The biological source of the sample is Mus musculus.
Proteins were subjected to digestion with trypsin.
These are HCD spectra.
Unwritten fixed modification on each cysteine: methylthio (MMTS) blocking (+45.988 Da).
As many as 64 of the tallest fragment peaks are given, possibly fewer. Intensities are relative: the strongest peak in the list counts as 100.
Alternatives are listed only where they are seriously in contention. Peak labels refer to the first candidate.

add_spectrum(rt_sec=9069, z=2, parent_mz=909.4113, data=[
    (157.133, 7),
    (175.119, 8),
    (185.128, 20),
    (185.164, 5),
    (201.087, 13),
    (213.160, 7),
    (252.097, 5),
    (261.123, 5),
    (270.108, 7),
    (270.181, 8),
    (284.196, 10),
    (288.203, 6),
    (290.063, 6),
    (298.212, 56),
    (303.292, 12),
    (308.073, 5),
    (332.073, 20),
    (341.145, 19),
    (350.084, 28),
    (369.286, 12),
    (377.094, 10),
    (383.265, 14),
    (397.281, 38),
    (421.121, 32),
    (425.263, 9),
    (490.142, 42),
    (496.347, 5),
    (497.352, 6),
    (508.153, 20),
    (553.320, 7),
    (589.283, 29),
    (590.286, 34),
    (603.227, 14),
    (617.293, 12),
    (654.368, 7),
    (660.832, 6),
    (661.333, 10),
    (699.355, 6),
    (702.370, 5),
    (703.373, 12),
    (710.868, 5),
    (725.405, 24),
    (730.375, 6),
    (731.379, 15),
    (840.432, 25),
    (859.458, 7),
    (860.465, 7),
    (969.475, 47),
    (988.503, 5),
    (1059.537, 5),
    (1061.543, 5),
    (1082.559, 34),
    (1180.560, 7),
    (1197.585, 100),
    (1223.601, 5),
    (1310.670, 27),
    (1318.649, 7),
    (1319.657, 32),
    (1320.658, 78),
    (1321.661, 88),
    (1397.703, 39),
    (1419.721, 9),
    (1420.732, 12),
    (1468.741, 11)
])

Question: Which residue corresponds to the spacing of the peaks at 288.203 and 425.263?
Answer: Observed 137.060, residue mass 137.059, matched to histidine (H).

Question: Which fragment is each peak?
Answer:
  175.119 y(1)
  201.087 b(2)
  288.203 y(2)
  290.063 SCA-H2O internal
  308.073 SCA internal
  332.073 b(3)-H2O
  350.084 b(3)
  421.121 b(4)
  425.263 y(3)
  490.142 b(5)-H2O
  508.153 b(5)
  553.320 y(4)
  590.286 y(10)-H2O^2+
  603.227 b(6)-H2O
  654.368 y(5)
  699.355 y(12)^2+
  725.405 y(6)
  840.432 y(7)
  969.475 y(8)
  1082.559 y(9)
  1180.560 y(10)-NH3
  1197.585 y(10)
  1310.670 y(11)
  1397.703 y(12)
  1468.741 y(13)

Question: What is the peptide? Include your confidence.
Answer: (ac)-ASCASIDIEDATQHLR
P(correct): 99%